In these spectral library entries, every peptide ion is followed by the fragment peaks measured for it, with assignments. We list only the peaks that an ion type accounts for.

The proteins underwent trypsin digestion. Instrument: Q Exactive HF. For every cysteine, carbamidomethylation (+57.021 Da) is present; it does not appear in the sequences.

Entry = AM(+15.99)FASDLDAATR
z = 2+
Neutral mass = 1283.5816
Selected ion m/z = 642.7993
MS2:
(120.0805 69%) = Imm-F,
(155.0809 41%) = b_2-CH4SO+,
(175.1185 90%) = y_1+,
(219.0789 100%) = b_2+,
(366.1465 34%) = b_3+,
(418.2406 50%) = y_4+,
(533.2692 19%) = y_5+,
(610.7981 17%) = precursor-CH4SO++,
(646.3488 32%) = y_6+,
(761.3763 22%) = y_7+,
(848.4067 77%) = y_8+,
(919.4431 61%) = y_9+,
(1066.5122 98%) = y_10+
END
Certainty: secure